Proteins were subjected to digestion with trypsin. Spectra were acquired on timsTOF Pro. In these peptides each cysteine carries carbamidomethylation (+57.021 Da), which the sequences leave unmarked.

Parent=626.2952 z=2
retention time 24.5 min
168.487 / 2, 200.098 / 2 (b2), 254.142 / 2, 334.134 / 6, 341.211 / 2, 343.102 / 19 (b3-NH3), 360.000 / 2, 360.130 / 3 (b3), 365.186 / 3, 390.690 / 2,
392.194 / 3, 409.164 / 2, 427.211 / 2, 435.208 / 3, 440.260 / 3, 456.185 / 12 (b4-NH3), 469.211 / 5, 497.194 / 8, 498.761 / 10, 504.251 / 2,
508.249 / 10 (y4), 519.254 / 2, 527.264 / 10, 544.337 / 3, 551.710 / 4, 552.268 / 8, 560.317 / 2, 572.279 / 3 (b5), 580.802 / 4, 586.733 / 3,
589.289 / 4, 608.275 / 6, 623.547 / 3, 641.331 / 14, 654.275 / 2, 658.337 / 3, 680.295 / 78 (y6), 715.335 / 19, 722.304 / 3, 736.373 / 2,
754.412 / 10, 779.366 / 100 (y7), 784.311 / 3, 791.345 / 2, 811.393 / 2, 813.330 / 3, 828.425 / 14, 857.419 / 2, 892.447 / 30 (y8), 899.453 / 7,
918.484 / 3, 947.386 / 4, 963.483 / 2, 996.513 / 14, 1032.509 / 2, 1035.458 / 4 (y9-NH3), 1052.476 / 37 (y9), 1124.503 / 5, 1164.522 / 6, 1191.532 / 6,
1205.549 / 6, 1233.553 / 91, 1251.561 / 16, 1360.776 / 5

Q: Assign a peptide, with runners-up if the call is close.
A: QACLVGDFADR [98%]

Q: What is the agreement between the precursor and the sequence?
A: The theoretical m/z is 626.2930, which gives an error of +3.6 ppm.

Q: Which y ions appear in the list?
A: y4, y6, y7, y8 and y9.